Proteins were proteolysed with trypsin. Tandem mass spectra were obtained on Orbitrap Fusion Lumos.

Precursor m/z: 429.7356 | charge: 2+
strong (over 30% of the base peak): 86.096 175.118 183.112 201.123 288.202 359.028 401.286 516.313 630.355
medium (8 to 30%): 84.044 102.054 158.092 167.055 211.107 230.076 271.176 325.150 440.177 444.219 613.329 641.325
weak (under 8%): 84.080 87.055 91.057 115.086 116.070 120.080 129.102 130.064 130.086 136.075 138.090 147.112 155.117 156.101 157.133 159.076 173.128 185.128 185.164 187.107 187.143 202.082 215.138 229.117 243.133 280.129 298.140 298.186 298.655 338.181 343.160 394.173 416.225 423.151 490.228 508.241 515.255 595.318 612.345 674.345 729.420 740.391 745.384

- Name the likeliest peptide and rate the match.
  EVNDILR
Assignment confidence: confident

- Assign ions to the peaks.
    84.044 imm(E-H2O)
  86.096 imm(L/I)
  87.055 imm(N)
  102.054 a1
  158.092 y1-NH3
  175.118 y1
  201.123 a2
  202.082 internal ND-CO
  211.107 b2-H2O
  229.117 b2
  230.076 internal ND
  271.176 y2-NH3
  288.202 y2
  325.150 b3-H2O
  343.160 b3
  401.286 y3
  440.177 b4-H2O
  516.313 y4
  612.345 y5-H2O
  613.329 y5-NH3
  630.355 y5
  729.420 y6

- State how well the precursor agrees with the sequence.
  Calculation gives m/z 429.7376, hence an error of -4.7 ppm.

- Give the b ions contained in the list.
  b2 and b3.

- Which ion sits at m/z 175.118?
  Ion y1 is the peak at m/z 175.118: the last residue (R), charge 1+.

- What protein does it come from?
  histidine kinase (HNP85_000828, A0A8T4H5X0), residues 472 to 478 (not unique: other genes encoding it, 12).